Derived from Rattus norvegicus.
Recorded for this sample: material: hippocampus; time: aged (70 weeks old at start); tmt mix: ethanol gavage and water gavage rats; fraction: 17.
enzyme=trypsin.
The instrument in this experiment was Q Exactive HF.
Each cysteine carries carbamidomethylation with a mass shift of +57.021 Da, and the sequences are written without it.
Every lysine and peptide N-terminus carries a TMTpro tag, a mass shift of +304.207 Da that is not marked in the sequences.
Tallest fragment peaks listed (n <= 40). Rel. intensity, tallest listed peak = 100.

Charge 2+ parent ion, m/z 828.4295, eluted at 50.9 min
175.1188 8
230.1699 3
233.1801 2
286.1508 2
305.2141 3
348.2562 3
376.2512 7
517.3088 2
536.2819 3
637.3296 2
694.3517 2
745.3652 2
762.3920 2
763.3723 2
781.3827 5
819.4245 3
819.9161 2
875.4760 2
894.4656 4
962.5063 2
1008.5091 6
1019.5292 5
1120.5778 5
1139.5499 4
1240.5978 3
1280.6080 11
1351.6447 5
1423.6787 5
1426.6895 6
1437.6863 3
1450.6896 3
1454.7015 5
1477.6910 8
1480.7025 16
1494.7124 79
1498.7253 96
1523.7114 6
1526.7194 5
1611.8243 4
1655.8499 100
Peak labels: y1 (175.12); y2-NH3 (286.15); cleaved tag (305.21); a1 (348.26); b1 (376.25); y4 (517.31); b2 (536.28); b3 (637.33); b4 (694.35); y6-NH3 (745.37); y6 (762.39); b5-H2O (763.37); b5 (781.38); parent-H2O^2 (819.42); parent-NH3^2 (819.92); y7 (875.48); b6 (894.47); y8 (962.51); b7 (1008.51); y9 (1019.53); y10 (1120.58); b8 (1139.55); b9 (1240.60); y11 (1280.61); parent (1655.85)
Leading candidate: ACTGSLNMTLQR
How sure: confident, 99%
Runners-up: none
Calculated monoisotopic mass: 1654.8456 Da; Precursor mass error: -0.7 ppm; Share of listed intensity explained: 43%; Cleavages seen: 10 of 11; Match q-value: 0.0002; Measured neutral mass: 1654.844 Da